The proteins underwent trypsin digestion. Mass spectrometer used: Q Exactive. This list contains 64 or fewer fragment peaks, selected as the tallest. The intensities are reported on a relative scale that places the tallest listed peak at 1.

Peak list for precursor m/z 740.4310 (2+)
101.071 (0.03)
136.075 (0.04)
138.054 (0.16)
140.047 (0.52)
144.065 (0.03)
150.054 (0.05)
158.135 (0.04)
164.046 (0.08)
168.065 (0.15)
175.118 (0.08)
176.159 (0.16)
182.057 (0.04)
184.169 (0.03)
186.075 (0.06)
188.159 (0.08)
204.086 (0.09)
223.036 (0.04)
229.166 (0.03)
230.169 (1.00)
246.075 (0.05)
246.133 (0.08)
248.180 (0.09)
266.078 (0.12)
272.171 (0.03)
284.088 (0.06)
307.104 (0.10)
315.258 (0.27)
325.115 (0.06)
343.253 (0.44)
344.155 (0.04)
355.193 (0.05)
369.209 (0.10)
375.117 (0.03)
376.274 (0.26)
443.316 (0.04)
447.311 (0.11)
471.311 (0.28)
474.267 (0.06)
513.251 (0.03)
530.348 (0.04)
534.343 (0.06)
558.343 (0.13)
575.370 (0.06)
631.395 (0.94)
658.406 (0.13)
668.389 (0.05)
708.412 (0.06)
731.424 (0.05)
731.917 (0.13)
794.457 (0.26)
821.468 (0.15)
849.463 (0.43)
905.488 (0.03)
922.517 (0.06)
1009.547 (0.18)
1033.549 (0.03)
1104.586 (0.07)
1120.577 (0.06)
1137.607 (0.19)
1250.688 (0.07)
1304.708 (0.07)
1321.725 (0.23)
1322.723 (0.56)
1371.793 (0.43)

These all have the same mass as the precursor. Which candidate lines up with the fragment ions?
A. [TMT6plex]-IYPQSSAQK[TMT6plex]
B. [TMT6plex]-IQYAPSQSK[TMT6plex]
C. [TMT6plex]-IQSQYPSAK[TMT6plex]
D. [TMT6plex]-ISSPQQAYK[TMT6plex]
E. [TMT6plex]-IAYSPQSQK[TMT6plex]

[TMT6plex]-IQSQYPSAK[TMT6plex], option C. Matches among the b and y ions: 7 for A, 6 for B, 14 for C, 4 for D and 4 for E.

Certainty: 99%
Assignments: 376.274 = y1+ | 447.311 = y2+ | 534.343 = y3+ | 631.395 = y4+ | 794.457 = y5+ | 922.517 = y6+ | 1009.547 = y7+ | 1137.607 = y8+ | 343.253 = b1+ | 471.311 = b2+ | 558.343 = b3+ | 849.463 = b5+ | 1033.549 = b7+ | 1104.586 = b8+ | 905.488 = y6-NH3+ | 1120.577 = y8-NH3+ | 668.389 = b4-H2O+ | 315.258 = a1+ | 443.316 = a2+ | 530.348 = a3+ | 821.468 = a5+ | 731.424 = precursor-H2O++ | 731.917 = precursor-NH3++ | 344.155 = internal QSQ | 101.071 = imm(Q) | 136.075 = imm(Y) | 230.169 = intact tag